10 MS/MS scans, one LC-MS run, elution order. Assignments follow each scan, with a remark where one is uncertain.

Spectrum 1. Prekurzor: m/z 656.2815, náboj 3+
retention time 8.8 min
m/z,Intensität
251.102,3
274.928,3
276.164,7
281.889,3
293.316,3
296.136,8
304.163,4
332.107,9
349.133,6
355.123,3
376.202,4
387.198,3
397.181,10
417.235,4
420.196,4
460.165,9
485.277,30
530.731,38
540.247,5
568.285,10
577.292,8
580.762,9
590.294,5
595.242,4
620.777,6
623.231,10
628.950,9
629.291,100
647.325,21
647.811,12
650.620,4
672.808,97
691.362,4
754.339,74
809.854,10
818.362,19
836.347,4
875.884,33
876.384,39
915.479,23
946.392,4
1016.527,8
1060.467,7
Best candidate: SEDQYSPGGQTNC[Carbamidomethyl]RPDR
Reliability: highly likely
Annotation: {"YS internal": 251.102, "b3+": 332.107, "y3+": 387.198, "b4+": 460.165, "y10++": 580.762, "y11-NH3++": 620.777, "b5+": 623.231, "y11++": 629.291, "y12++": 672.808, "y13++": 754.339, "y14-NH3++": 809.854, "y14++": 818.362, "y15++": 875.884, "y15++ isotope": 876.384}

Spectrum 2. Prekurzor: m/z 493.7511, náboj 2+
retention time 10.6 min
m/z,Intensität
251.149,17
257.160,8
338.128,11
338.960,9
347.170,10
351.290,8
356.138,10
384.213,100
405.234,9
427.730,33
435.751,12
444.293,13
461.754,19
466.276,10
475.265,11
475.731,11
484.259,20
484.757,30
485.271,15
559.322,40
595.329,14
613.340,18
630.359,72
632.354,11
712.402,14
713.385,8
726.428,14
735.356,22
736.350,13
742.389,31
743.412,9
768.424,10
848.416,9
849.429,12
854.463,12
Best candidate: HLM[Oxidation]EELAK
Reliability: highly likely
Annotation: {"b2+": 251.149, "p-CH4SO++": 461.754, "p-H2O++": 484.757, "y6+": 736.350, "y7+": 849.429}

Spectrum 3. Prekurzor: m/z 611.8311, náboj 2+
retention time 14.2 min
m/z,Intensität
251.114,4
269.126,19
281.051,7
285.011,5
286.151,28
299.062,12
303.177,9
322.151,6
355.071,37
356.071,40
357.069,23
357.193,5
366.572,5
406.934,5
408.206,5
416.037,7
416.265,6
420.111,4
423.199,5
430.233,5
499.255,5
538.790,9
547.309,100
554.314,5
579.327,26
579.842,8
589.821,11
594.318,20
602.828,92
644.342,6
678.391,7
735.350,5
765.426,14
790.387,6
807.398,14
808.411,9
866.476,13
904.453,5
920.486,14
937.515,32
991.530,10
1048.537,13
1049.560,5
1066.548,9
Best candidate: ERATSVYLAGR
Reliability: almost certain
Annotation: {"b2-NH3+": 269.126, "b2+": 286.151, "y3+": 303.177, "b3+": 357.193, "y4+": 416.265, "y10-NH3++": 538.790, "y10++": 547.309, "y5+": 579.327, "p-H2O++": 602.828, "b6+": 644.342, "y6+": 678.391, "y7+": 765.426, "b7-NH3+": 790.387, "b7+": 807.398, "y8+": 866.476, "b8+": 920.486, "y9+": 937.515, "b9+": 991.530, "b10+": 1048.537}

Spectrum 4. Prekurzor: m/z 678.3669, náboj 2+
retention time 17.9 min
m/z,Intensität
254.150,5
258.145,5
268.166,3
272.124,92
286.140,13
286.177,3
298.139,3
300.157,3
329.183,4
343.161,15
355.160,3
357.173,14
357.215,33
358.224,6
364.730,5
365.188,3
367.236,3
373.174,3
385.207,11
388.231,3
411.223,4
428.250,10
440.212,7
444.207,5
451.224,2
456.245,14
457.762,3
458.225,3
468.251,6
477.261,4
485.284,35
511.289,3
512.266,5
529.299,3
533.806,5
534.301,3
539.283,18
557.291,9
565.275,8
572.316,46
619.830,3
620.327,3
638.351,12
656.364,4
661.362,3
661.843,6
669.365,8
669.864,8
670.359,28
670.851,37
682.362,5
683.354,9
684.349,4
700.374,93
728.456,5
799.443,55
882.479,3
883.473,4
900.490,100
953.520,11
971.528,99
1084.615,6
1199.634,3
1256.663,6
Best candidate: VGDIATVQSPGGVR
Reliability: almost certain
Annotation: {"IAT-H2O internal": 268.166, "b3+": 272.124, "GDI internal": 286.140, "IAT internal": 286.177, "DIA internal": 300.157, "TVQ internal": 329.183, "a4+": 357.215, "b4+": 385.207, "y4+": 388.231, "a5+": 428.250, "b5+": 456.245, "y10-H2O++": 477.261, "y5+": 485.284, "a6+": 529.299, "y11-H2O++": 533.806, "y11-NH3++": 534.301, "b6-H2O+": 539.283, "b6+": 557.291, "y6+": 572.316, "y13-H2O++": 619.830, "y13-NH3++": 620.327, "b7-H2O+": 638.351, "b7+": 656.364, "p-H2O++": 669.365, "p-H2O++ isotope": 669.864, "y7-H2O+": 682.362, "y7-NH3+": 683.354, "y7+": 700.374, "y8+": 799.443, "y9-H2O+": 882.479, "y9+": 900.490, "y10-H2O+": 953.520, "y10+": 971.528, "y11+": 1084.615, "y12+": 1199.634, "y13+": 1256.663}

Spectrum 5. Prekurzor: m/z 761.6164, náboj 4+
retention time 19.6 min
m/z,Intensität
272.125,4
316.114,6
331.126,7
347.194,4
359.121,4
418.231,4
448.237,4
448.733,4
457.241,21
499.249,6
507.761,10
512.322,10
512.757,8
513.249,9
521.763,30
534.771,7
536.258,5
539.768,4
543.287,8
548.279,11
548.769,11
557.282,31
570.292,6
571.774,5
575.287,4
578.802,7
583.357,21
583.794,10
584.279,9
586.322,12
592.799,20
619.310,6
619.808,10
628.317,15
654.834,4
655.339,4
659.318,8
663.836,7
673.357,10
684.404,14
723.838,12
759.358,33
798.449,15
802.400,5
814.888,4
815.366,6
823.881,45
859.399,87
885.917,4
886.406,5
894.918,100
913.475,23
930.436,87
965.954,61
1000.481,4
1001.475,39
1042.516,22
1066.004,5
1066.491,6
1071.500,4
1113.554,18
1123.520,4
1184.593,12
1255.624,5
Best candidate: LRELATNDEAAAAAEAEERETESPAAEAK
Reliability: almost certain
Annotation: {"EAA internal": 272.125, "DEA internal": 316.114, "TND internal": 331.126, "y3+": 347.194, "NDE internal": 359.121, "y4+": 418.231, "b8-H2O++": 448.237, "b8-NH3++": 448.733, "b8++": 457.241, "b4+": 512.322, "b9-H2O++": 512.757, "b9-NH3++": 513.249, "b9++": 521.763, "b10-H2O++": 548.279, "b10-NH3++": 548.769, "b10++": 557.282, "b5+": 583.357, "b11-H2O++": 583.794, "y6+": 586.322, "b11++": 592.799, "b12-H2O++": 619.310, "b12-NH3++": 619.808, "b12++": 628.317, "b13-H2O++": 654.834, "y7-H2O+": 655.339, "y12++": 659.318, "b13++": 663.836, "y7+": 673.357, "b6+": 684.404, "y13++": 723.838, "y14++": 759.358, "b7+": 798.449, "y8+": 802.400, "y15-NH3++": 815.366, "y15++": 823.881, "y16++": 859.399, "y17-H2O++": 885.917, "y17++": 894.918, "b8+": 913.475, "y18++": 930.436, "y19++": 965.954, "y20++": 1001.475, "b9+": 1042.516, "y21++": 1066.004, "b10+": 1113.554, "y22++": 1123.520, "b11+": 1184.593, "b12+": 1255.624}

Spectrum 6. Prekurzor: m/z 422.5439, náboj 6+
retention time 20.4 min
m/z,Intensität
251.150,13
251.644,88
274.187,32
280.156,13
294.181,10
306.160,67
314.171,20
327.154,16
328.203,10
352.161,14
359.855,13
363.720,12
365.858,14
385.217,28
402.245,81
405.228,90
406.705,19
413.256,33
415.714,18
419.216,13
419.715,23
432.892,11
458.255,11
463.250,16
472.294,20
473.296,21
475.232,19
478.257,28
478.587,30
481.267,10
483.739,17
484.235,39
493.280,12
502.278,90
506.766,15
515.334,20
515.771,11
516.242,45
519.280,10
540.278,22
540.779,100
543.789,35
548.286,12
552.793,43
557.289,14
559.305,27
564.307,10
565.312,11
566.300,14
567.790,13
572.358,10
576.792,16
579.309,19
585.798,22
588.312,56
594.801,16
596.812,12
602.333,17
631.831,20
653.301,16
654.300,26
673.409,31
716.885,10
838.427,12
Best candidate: AGSADERPDQAGLAHLHEHMLFK
Reliability: about even
Annotation: {"y2+": 294.181, "y12+++": 478.257, "y12+++ isotope": 478.587, "y10++": 631.831, "y12++": 716.885}

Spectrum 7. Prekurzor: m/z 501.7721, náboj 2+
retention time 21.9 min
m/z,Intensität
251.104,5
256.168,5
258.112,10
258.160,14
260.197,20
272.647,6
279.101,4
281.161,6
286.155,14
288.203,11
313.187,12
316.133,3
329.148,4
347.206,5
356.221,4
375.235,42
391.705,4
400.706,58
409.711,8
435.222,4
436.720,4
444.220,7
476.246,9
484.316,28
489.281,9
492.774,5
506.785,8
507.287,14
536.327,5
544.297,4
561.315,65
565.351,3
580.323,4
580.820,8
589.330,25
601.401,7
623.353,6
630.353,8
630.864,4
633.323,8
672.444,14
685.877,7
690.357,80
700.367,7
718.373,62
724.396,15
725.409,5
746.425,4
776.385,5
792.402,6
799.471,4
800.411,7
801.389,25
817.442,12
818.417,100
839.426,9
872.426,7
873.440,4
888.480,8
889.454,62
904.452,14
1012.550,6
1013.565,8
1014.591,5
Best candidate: LAQEWSLR
Reliability: almost certain
Annotation: {"y4-NH3++": 272.647, "y4++": 281.161, "y2+": 288.203, "b3+": 313.187, "AQE internal": 329.148, "y3+": 375.235, "y6-H2O++": 400.706, "y6++": 409.711, "y7-NH3++": 436.720, "y4+": 561.315, "y5+": 690.357, "y6-H2O+": 800.411, "y6-NH3+": 801.389, "y6+": 818.417, "y7-NH3+": 872.426, "y7+": 889.454}

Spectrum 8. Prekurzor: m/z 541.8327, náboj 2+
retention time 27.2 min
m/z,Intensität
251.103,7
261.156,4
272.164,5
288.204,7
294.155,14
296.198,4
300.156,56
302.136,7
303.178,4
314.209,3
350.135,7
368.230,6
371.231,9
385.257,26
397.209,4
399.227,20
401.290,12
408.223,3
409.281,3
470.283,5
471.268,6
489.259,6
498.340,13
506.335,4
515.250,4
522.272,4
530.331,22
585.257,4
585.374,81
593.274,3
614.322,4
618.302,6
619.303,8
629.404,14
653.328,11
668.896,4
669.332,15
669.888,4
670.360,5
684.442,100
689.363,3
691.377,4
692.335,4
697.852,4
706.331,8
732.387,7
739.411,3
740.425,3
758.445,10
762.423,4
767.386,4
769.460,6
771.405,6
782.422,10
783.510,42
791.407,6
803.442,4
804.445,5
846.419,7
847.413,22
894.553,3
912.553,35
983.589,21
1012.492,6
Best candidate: VAEVVSLPLR
Reliability: almost certain
Annotation: {"a3+": 272.164, "y2+": 288.204, "b3+": 300.156, "y3-NH3+": 368.230, "a4+": 371.231, "y3+": 385.257, "b4+": 399.227, "y4+": 498.340, "y5+": 585.374, "y6+": 684.442, "y7+": 783.510, "y8+": 912.553, "y9+": 983.589}
Probable second peptide in the scan: VGHPSDVVKVGDDVEVEILR [z=4] - b3+ 294.155, y3+ 401.290, y4+ 530.331, y5+ 629.404, b7+ 692.335, y6+ 758.445, b8+ 791.407

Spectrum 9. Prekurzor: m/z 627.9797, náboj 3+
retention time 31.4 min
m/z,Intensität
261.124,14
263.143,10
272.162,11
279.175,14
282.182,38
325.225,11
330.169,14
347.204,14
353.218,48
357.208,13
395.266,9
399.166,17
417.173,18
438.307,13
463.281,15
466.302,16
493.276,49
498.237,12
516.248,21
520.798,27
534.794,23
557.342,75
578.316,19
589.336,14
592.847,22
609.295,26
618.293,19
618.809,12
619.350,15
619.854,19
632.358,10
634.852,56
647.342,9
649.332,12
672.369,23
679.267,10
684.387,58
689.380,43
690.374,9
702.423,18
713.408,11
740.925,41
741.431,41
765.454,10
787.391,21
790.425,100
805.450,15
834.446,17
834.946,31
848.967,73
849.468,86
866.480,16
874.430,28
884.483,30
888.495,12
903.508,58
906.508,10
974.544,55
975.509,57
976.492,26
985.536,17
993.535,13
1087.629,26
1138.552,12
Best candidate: EGFTVLPYTSDDPITAR
Reliability: highly likely
Annotation: {"y5++": 279.175, "y3+": 347.204, "b4-H2O+": 417.173, "b5-H2O+": 516.248, "y5+": 557.342, "y11-H2O++": 609.295, "a6+": 619.350, "b6+": 647.342, "y6+": 672.369, "y7+": 787.391, "y8+": 874.430, "y10+": 1138.552}
Probable second peptide in the scan: APLAITGVMNLR [z=2] - b3+ 282.182, b4+ 353.218, b5+ 466.302, y5+ 632.358, y6+ 689.380, y7+ 790.425, y8+ 903.508, y9+ 974.544, y10+ 1087.629

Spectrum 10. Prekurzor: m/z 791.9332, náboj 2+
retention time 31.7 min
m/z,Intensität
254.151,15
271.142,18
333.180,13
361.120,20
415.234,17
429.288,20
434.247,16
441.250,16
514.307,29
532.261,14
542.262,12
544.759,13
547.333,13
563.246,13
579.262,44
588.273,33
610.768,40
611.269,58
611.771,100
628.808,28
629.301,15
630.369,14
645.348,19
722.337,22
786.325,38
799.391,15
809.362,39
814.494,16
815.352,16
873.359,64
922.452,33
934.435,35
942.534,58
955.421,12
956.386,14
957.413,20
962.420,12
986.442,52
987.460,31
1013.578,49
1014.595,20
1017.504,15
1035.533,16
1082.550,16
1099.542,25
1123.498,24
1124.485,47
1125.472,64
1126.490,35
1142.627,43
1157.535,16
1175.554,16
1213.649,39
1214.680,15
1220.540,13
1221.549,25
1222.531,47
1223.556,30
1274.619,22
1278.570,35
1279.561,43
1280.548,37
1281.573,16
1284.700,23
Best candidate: VAGAAAEAGAALQDVLR
Reliability: highly likely
Annotation: {"b6+": 441.250, "y5+": 630.369, "y7+": 814.494, "y9+": 942.534, "y10+": 1013.578, "y11+": 1142.627, "y12+": 1213.649, "y13+": 1284.700}

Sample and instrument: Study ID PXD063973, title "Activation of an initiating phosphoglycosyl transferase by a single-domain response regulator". The sample was obtained from Myxococcus xanthus DK 1622. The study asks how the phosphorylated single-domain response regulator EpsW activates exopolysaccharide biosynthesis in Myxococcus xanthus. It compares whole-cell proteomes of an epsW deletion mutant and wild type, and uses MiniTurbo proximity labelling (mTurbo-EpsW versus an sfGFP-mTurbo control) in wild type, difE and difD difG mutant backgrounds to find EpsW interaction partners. The sample: strain: DK1622 background; material: cells. enzyme=trypsin. Instrument: Orbitrap Exploris 480; fragmentation: HCD.